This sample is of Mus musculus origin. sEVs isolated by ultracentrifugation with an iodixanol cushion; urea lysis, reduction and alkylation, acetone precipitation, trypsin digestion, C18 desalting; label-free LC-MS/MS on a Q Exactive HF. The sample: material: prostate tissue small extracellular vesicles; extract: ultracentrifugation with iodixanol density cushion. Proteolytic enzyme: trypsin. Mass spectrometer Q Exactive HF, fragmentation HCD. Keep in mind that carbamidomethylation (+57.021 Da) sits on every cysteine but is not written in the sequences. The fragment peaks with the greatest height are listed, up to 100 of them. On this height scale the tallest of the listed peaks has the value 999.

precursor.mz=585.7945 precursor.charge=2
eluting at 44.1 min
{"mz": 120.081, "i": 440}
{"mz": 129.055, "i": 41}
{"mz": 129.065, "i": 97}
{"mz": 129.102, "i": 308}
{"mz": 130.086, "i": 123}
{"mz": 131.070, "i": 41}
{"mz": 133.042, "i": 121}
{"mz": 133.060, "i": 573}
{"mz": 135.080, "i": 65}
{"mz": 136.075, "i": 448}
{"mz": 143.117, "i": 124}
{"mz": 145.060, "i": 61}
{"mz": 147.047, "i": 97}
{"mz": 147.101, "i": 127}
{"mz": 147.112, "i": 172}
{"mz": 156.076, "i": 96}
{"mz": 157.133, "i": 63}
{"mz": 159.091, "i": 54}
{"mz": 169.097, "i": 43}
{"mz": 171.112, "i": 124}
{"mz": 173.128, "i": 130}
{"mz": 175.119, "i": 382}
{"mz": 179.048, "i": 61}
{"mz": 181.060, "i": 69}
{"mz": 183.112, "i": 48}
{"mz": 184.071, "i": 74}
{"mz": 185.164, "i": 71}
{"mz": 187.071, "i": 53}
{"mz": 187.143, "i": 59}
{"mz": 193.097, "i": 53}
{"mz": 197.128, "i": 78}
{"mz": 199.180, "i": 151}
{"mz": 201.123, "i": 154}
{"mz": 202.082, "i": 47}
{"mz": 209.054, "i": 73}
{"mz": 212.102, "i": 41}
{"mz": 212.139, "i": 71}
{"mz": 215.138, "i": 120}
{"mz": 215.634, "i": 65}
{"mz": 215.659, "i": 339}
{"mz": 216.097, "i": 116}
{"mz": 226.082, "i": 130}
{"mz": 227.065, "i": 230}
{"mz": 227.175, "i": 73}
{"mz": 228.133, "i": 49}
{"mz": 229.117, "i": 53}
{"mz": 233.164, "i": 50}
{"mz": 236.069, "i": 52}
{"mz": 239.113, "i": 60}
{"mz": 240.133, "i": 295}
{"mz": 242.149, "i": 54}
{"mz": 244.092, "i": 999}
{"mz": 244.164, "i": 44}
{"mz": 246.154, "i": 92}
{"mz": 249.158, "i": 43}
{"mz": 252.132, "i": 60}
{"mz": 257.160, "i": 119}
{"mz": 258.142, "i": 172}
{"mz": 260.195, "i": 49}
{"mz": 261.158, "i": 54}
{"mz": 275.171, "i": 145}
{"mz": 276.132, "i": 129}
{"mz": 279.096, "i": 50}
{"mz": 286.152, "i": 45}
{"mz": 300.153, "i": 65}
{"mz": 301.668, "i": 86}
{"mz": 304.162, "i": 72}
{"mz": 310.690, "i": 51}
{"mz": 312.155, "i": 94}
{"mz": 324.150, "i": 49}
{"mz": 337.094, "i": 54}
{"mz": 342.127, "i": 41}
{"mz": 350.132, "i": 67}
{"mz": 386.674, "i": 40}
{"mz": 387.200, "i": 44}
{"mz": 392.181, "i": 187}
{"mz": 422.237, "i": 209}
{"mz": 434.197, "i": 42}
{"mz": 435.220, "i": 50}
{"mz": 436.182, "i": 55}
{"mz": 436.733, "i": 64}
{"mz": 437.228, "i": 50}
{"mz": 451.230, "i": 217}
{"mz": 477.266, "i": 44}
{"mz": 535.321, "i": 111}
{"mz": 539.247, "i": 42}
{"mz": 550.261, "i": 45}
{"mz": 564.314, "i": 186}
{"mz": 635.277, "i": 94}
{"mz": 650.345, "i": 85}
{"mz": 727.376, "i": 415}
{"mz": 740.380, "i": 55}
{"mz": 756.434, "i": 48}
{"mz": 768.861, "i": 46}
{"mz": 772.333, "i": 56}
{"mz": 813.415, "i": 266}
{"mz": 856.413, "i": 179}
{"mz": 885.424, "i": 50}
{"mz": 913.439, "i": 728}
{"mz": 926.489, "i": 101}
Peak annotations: {"175.12": "y1", "304.16": "y2", "451.23": "y3", "564.31": "y4", "727.38": "y5", "856.41": "y6", "913.44": "y7", "145.06": "b2", "258.14": "b3", "286.15": "y2-H2O", "434.20": "y3-NH3", "240.13": "b3-H2O", "300.15": "LGE internal", "350.13": "GEY internal", "120.08": "Imm-F", "136.08": "Imm-Y"}
Putative peptide: GSLGEYLFER, 99%
Modified residues: none; Matched intensity: 30%; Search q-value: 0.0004; Precursor neutral mass: 1169.574 Da; Cleavage: one end was not made by the enzyme